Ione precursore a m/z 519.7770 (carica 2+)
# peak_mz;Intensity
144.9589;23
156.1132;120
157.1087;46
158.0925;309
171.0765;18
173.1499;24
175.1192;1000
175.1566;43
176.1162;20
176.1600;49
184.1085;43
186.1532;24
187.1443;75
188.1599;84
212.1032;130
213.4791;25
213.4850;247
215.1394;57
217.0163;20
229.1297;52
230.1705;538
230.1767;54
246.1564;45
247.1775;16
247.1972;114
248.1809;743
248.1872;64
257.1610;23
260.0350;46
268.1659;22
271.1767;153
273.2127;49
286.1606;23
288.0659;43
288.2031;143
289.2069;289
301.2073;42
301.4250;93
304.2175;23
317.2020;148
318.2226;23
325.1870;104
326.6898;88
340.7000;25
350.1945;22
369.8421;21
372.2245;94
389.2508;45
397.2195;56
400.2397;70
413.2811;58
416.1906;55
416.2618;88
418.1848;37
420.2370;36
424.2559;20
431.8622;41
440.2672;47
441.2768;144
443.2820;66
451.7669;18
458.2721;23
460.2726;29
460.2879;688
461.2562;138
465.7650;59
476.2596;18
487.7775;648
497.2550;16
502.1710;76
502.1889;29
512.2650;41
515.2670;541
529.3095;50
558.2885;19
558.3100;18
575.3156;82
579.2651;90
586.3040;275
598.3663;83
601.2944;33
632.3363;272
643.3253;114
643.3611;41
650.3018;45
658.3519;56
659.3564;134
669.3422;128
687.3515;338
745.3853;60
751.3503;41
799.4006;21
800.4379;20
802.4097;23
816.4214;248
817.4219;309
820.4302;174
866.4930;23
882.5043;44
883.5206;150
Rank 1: [TMT6plex]-SM[Oxidation]DATLR [confident]
Precursor error: +1.6 ppm
Share of listed intensity explained: 50%
Backbone bonds with an ion: 6 of 6
Measured neutral mass: 1037.539 Da
Residues the ladder does not order: none
Labelled peaks:
- 175.1192: y1
- 288.2031: y2
- 389.2508: y3
- 460.2879: y4
- 575.3156: y5
- 317.2020: b1
- 579.2651: b3
- 650.3018: b4
- 751.3503: b5
- 157.1087: y1-H2O
- 158.0925: y1-NH3
- 271.1767: y2-NH3
- 372.2245: y3-NH3
- 558.2885: y5-NH3
- 658.3519: y6-CH4SO
- 400.2397: b2-CH4SO
- 515.2670: b3-CH4SO
- 586.3040: b4-CH4SO
- 687.3515: b5-CH4SO
- 800.4379: b6-CH4SO
- 289.2069: a1
- 487.7775: precursor-CH4SO++
- 230.1705: cleaved tag

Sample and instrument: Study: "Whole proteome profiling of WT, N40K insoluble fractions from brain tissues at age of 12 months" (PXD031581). Sample: Mus musculus. Recorded for this sample: run type: fraction series; material: hippocampus; time: 12 months of age; extract: RIPA-insoluble fraction (8 M urea, 2% SDS); tmt mix: wild type and N40K transgenic; fraction: 36. Protease used: trypsin. Measured on Q Exactive HF (HCD).